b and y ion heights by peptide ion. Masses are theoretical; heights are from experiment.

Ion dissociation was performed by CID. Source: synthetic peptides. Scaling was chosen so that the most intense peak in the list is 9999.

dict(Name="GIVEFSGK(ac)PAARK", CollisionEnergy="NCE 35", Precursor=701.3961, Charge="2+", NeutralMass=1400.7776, mz_array=np.array([270.181, 303.214, 356.727, 374.251, 385.238, 399.224, 428.754, 445.288, 502.288, 514.774, 542.341, 546.292, 566.809, 616.343, 628.343, 633.324, 672.885, 690.346, 712.446, 769.468, 856.500, 860.451, 957.504, 1003.568, 1028.541, 1099.578, 1132.611, 1231.679, 1255.679]), intensity_array=np.array([600, 400, 300, 500, 200, 700, 300, 300, 2099, 100, 9999, 600, 2300, 5000, 200, 600, 500, 500, 1100, 4599, 6201, 1700, 100, 4599, 400, 300, 2300, 500, 800]), assignment=["b3", "y2", "y6^2+", "y3", "y7^2+", "b4", "y8^2+", "y4", "y9^2+", "b10^2+", "y5", "b5", "y10^2+", "y11^2+", "b12^2+", "b6", "y12^2+", "b7", "y6", "y7", "y8", "b8", "b9", "y9", "b10", "b11", "y10", "y11", "b12"])

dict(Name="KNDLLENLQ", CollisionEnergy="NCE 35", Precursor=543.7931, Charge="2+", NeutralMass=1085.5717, mz_array=np.array([243.145, 260.160, 357.195, 358.172, 374.203, 414.217, 470.759, 471.256, 503.246, 584.340, 616.330, 713.383, 729.414, 827.426, 844.441, 940.510]), intensity_array=np.array([500, 1800, 900, 600, 3000, 600, 2199, 3999, 5497, 8798, 2900, 5698, 400, 2500, 300, 9999]), assignment=["b2", "y2", "b6^2+", "b3", "y3", "b7^2+", "b8^2+", "b4", "y4", "b5", "y5", "b6", "y6", "b7", "y7", "b8"])

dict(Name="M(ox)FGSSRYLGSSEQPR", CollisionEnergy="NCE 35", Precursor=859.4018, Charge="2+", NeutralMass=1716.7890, mz_array=np.array([400.230, 760.358, 1036.506, 1318.573]), intensity_array=np.array([5000, 5000, 5000, 9999]), assignment=["y3", "y7", "y9", "b12"])

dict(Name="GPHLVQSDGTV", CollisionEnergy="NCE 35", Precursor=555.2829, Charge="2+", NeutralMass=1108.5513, mz_array=np.array([219.134, 252.650, 276.155, 292.140, 316.679, 360.195, 391.182, 405.224, 417.709, 446.220, 478.214, 496.743, 504.293, 606.273, 632.352, 705.341, 719.383, 818.425, 834.410, 891.432, 955.484, 992.480]), intensity_array=np.array([806, 1612, 645, 2097, 161, 323, 806, 1290, 645, 645, 4838, 9999, 5000, 3064, 4838, 3872, 2097, 484, 1936, 2097, 1129, 1451]), assignment=["y2", "b5^2+", "y3", "b3", "b6^2+", "b7^2+", "y4", "b4", "b8^2+", "b9^2+", "y5", "b10^2+", "b5", "y6", "b6", "y7", "b7", "y8", "b8", "b9", "y9", "b10"])

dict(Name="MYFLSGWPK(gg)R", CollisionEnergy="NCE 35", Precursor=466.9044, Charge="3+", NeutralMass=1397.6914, mz_array=np.array([175.119, 257.658, 295.111, 350.698, 379.209, 417.257, 422.725, 442.180, 479.267, 514.310, 552.801, 555.264, 634.333, 642.296, 699.317, 700.389, 757.410, 844.442, 885.396]), intensity_array=np.array([500, 5297, 1999, 400, 300, 600, 800, 1100, 700, 9999, 6401, 1000, 6699, 800, 1400, 700, 300, 400, 600]), assignment=["y1", "y3^2+", "b2", "y4^2+", "y5^2+", "y2", "y6^2+", "b3", "y7^2+", "y3", "y8^2+", "b4", "y9^2+", "b5", "b6", "y4", "y5", "y6", "b7"])

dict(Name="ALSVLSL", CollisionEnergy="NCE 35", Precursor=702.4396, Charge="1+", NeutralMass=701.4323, mz_array=np.array([272.160, 332.218, 371.229, 431.286, 484.313, 518.318, 571.345, 631.403]), intensity_array=np.array([341, 568, 4204, 1136, 9999, 1023, 9657, 227]), assignment=["b3", "y3", "b4", "y4", "b5", "y5", "b6", "y6"])

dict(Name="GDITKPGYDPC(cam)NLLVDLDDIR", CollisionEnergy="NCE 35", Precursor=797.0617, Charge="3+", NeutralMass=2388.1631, mz_array=np.array([286.140, 288.203, 387.187, 403.230, 423.222, 479.764, 515.282, 518.257, 536.306, 593.327, 602.769, 612.335, 631.341, 659.790, 669.357, 673.343, 716.332, 721.869, 746.368, 772.874, 779.383, 822.409, 832.420, 845.436, 860.914, 879.922, 889.425, 936.464, 937.951, 947.447, 958.520, 993.977, 1001.999, 1044.500, 1051.491, 1052.523, 1071.604, 1108.033, 1109.065, 1185.647, 1204.530, 1318.573, 1345.678, 1431.657]), intensity_array=np.array([100, 900, 1500, 600, 400, 200, 1800, 1800, 300, 500, 500, 200, 1700, 800, 300, 200, 4499, 3401, 8197, 4299, 4199, 2400, 800, 9999, 200, 1400, 200, 700, 7797, 1800, 6000, 500, 600, 600, 1800, 2099, 1200, 300, 300, 600, 400, 300, 100, 200]), assignment=["b3", "y2", "b4", "y3", "y7^2+", "y8^2+", "b5", "y4", "y9^2+", "y10^2+", "b11^2+", "b6", "y5", "b12^2+", "b7", "y11^2+", "b13^2+", "y12^2+", "y6", "b14^2+", "y13^2+", "b15^2+", "b8", "y7", "y14^2+", "b16^2+", "y15^2+", "b17^2+", "y16^2+", "b9", "y8", "b18^2+", "y17^2+", "b10", "b19^2+", "y18^2+", "y9", "b20^2+", "y19^2+", "y10", "b11", "b12", "y11", "b13"])

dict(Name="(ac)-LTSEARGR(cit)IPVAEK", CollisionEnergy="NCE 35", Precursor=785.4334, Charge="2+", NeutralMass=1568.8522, mz_array=np.array([276.155, 347.193, 446.261, 473.224, 513.806, 514.280, 543.314, 544.261, 549.325, 562.807, 612.341, 613.846, 647.859, 656.398, 657.362, 700.362, 707.886, 712.381, 757.384, 870.504, 914.469, 1026.605, 1027.553, 1097.643, 1124.606, 1223.674, 1294.711, 1414.765, 1423.754]), intensity_array=np.array([600, 1700, 200, 300, 200, 100, 8398, 1400, 600, 200, 100, 300, 100, 3000, 700, 1999, 600, 200, 1000, 600, 1400, 200, 9999, 200, 100, 1899, 1500, 100, 1700]), assignment=["y2", "y3", "y4", "b4", "y9^2+", "b9^2+", "y5", "b5", "y10^2+", "b10^2+", "b11^2+", "y11^2+", "b12^2+", "y6", "y12^2+", "b6", "y13^2+", "b13^2+", "b7", "y8", "b8", "y9", "b9", "y10", "b10", "b11", "b12", "y13", "b13"])

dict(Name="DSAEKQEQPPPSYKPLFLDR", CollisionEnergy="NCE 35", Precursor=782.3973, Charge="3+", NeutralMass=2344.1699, mz_array=np.array([380.721, 403.230, 444.769, 458.704, 526.300, 531.241, 550.298, 555.757, 604.283, 618.343, 659.299, 663.382, 666.869, 715.396, 760.435, 788.342, 843.946, 888.530, 898.447, 907.975, 916.401, 972.023, 1013.453, 1028.523, 1036.544, 1051.594, 1072.063, 1086.036, 1138.625, 1207.559, 1235.678, 1332.731, 1429.784, 1457.654]), intensity_array=np.array([200, 400, 200, 100, 100, 200, 200, 200, 200, 800, 500, 200, 1999, 9999, 3300, 200, 700, 600, 600, 1500, 3000, 900, 300, 300, 200, 300, 200, 900, 200, 200, 900, 400, 100, 200]), assignment=["y6^2+", "y3", "y7^2+", "b8^2+", "y8^2+", "b5", "y4", "b10^2+", "b11^2+", "y10^2+", "b6", "y5", "y11^2+", "y12^2+", "y6", "b7", "y14^2+", "y7", "b16^2+", "y15^2+", "b8", "y16^2+", "b9", "b18^2+", "y17^2+", "y8", "y18^2+", "b19^2+", "y9", "b11", "y10", "y11", "y12", "b13"])

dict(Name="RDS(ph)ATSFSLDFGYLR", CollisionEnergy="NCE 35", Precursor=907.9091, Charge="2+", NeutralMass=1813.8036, mz_array=np.array([272.135, 288.203, 423.163, 439.134, 442.237, 451.266, 466.679, 508.288, 510.171, 523.221, 559.287, 602.803, 611.219, 653.327, 654.269, 655.356, 682.780, 688.846, 698.250, 764.311, 770.383, 772.345, 820.853, 829.859, 845.319, 883.467, 932.351, 970.499, 1045.435, 1117.568, 1160.462, 1204.600, 1305.647, 1307.530, 1376.684, 1527.615, 1543.683, 1640.699, 1658.710]), intensity_array=np.array([700, 200, 200, 500, 400, 400, 400, 1000, 300, 300, 300, 700, 400, 800, 1200, 9999, 900, 800, 600, 1700, 1700, 8300, 3300, 1800, 3401, 1600, 1000, 1700, 700, 1200, 3501, 1200, 1500, 400, 2700, 400, 1000, 500, 400]), assignment=["b2", "y2", "b7^2+", "b3", "y7^2+", "y3", "b8^2+", "y4", "b4", "b9^2+", "y9^2+", "y10^2+", "b5", "y11^2+", "b11^2+", "y5", "b12^2+", "y12^2+", "b6", "b13^2+", "y6", "y13^2+", "b14^2+", "y14^2+", "b7", "y7", "b8", "y8", "b9", "y9", "b10", "y10", "y11", "b11", "y12", "b13", "y13", "b14", "y14"])

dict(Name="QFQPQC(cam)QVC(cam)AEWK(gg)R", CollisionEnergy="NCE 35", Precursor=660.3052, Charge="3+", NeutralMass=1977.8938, mz_array=np.array([276.134, 302.172, 402.212, 404.193, 417.257, 482.227, 531.761, 595.790, 603.336, 629.304, 675.806, 732.379, 739.835, 788.361, 789.335, 803.416, 852.391, 917.393, 963.447, 1016.462, 1062.515]), intensity_array=np.array([300, 100, 200, 500, 400, 1200, 500, 300, 1400, 300, 900, 900, 100, 8598, 9999, 800, 1000, 100, 1500, 200, 200]), assignment=["b2", "y3^2+", "y5^2+", "b3", "y2", "y6^2+", "y7^2+", "y8^2+", "y3", "b5", "y9^2+", "y4", "y10^2+", "y11^2+", "b6", "y5", "y12^2+", "b7", "y6", "b8", "y7"])

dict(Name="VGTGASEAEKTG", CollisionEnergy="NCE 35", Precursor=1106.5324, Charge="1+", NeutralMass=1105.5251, mz_array=np.array([434.225, 505.262, 602.278, 673.315, 721.336, 792.373, 802.358, 849.395, 930.453, 950.443, 1007.464, 1031.500]), intensity_array=np.array([200, 300, 300, 1200, 800, 400, 2400, 900, 5800, 1000, 400, 9999]), assignment=["y4", "y5", "b7", "b8", "y7", "y8", "b9", "y9", "b10", "y10", "y11", "b11"])

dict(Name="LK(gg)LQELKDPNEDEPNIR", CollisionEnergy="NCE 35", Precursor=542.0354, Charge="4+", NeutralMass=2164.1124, mz_array=np.array([175.119, 250.153, 288.203, 299.190, 314.674, 356.229, 363.711, 372.188, 402.246, 420.253, 431.910, 436.709, 442.881, 469.313, 474.924, 480.576, 484.300, 493.731, 499.299, 513.267, 523.590, 542.257, 556.281, 588.632, 590.340, 597.372, 599.770, 603.971, 626.646, 628.341, 647.362, 663.818, 684.683, 711.883, 720.360, 726.414, 743.368, 769.396, 784.881, 833.918, 839.499, 872.411, 939.466, 986.454]), intensity_array=np.array([300, 2900, 200, 300, 200, 500, 800, 400, 800, 1300, 800, 400, 100, 1300, 2800, 100, 1400, 100, 9999, 4199, 700, 100, 3401, 100, 200, 400, 200, 200, 200, 1800, 2300, 600, 200, 2099, 200, 700, 1200, 2500, 200, 2099, 500, 300, 100, 100]), assignment=["y1", "y4^2+", "y2", "b4^2+", "y5^2+", "b2", "b5^2+", "y6^2+", "y3", "b6^2+", "b10^3+", "y7^2+", "y11^3+", "b3", "b11^3+", "y12^3+", "b7^2+", "y8^2+", "y4", "b12^3+", "y13^3+", "y9^2+", "b13^3+", "b14^3+", "b9^2+", "b4", "y10^2+", "y15^3+", "b15^3+", "y5", "b10^2+", "y11^2+", "y16^3+", "b11^2+", "y12^2+", "b5", "y6", "b12^2+", "y13^2+", "b13^2+", "b6", "y7", "b15^2+", "y8"])